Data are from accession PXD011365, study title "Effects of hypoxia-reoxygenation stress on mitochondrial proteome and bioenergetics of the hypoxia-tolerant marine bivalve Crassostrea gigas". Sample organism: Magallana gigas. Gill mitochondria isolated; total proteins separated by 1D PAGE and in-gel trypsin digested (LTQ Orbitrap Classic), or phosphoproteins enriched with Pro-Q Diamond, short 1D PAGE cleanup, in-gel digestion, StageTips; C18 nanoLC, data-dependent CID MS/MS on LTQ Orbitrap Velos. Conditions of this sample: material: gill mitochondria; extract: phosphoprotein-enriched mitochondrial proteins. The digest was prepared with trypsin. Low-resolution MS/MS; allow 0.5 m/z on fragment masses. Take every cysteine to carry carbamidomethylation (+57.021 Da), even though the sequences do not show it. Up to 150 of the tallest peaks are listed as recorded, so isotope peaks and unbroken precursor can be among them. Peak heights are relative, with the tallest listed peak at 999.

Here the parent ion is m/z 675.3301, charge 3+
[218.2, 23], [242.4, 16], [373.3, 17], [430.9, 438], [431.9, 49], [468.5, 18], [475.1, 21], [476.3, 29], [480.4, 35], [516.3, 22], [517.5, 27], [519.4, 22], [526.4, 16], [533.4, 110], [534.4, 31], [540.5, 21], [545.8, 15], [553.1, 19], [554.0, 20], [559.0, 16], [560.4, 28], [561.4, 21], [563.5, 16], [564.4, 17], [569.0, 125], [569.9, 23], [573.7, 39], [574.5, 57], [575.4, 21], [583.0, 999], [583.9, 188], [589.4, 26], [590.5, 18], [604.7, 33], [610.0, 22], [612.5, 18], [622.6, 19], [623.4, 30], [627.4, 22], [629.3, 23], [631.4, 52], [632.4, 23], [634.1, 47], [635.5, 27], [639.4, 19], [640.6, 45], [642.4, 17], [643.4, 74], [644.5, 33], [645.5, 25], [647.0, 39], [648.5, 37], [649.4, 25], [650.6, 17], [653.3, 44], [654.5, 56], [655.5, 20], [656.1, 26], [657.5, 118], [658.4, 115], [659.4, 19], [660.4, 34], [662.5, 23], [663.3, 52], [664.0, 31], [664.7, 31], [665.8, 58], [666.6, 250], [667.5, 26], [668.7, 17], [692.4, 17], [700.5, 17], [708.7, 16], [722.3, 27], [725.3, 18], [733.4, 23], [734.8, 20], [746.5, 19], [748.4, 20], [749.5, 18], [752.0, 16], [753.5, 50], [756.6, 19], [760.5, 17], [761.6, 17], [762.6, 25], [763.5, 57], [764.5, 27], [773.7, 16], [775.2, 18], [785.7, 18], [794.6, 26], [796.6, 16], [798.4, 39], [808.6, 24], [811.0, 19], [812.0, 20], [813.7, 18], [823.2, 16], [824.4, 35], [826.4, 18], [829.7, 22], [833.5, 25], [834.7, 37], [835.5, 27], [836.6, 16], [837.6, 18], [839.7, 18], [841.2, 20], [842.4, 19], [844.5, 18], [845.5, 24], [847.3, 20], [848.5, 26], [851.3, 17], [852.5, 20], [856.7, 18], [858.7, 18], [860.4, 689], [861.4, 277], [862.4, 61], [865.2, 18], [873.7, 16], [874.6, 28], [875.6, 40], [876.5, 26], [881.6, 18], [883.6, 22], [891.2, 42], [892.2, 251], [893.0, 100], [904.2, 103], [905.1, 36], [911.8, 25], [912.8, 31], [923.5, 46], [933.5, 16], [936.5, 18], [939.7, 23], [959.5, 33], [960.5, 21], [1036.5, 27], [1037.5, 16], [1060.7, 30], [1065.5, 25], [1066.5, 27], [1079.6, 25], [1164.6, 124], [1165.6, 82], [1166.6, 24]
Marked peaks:
ion	m/z
y2	218.2
y7++	430.9
b4	476.3
y4	519.4
b9++	533.4
b10++	583.0
b5	589.4
y7	860.4
y7 M+1	861.4
y15++	892.2
b15++	904.2
y8	959.5
y8 M+1	960.5
b9	1065.5
b10	1164.6
b10 M+1	1165.6
Interpretation: LKPHLMSEEVPEDWDAK, probability 99%
PTMs: none | Monoisotopic mass: 2022.9721 Da | Error: -1.8 ppm | Bonds covered: 7 of 16 | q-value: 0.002 | Precursor neutral mass: 2022.968 Da | Order taken from the database: L1-K2, P3-H4, M6-E9, P11-D13, W14-D15, A16-K17